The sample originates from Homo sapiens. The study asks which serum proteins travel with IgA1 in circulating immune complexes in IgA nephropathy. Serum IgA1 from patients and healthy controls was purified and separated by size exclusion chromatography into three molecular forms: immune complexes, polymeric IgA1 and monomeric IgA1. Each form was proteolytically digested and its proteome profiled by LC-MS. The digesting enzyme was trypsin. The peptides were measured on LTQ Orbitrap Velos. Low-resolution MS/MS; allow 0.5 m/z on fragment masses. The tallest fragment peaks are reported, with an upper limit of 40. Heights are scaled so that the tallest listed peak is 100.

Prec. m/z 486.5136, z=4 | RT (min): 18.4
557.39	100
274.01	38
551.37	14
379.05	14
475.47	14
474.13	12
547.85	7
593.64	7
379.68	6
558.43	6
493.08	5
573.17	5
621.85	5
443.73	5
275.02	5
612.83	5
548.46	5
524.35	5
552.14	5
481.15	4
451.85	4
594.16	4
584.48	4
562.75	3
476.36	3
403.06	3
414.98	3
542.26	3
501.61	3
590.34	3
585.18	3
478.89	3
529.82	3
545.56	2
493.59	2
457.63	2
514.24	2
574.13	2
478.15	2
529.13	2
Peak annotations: -
Best candidate: unidentified
Measured neutral mass: 1942.025 Da